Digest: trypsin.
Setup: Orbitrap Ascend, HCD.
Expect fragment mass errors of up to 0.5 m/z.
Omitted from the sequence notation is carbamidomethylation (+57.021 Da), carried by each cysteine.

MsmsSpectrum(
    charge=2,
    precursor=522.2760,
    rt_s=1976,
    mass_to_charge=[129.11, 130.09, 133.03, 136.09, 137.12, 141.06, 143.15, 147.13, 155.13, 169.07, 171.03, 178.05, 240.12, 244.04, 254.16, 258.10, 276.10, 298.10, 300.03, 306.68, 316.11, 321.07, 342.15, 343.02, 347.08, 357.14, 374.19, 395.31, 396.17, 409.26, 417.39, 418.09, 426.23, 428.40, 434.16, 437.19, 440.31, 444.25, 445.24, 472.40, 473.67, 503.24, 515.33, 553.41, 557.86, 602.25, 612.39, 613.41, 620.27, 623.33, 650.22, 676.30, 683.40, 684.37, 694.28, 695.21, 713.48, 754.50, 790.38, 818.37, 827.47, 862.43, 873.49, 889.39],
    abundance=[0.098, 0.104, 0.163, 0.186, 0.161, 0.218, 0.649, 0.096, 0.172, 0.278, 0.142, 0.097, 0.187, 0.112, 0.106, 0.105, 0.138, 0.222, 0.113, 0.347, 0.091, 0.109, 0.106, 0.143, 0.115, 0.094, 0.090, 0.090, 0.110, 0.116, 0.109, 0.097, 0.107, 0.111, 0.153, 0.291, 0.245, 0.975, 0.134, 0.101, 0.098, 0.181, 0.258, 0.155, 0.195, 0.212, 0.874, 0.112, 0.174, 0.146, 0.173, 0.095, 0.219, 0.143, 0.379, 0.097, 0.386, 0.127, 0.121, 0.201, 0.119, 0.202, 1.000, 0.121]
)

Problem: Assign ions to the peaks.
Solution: 155.13 y1 +K[Label:13C(6)15N(2)], 254.16 y2 +V, 440.31 y4 +SV, 553.41 y5 +L, 713.48 y6 +C, 873.49 y7 +C, 171.03 b2 +AV, 790.38 b7, 889.39 b8 +V, 143.15 a2

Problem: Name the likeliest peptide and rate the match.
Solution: AVCCLSVVK[Label:13C(6)15N(2)]
Match probability: 0.99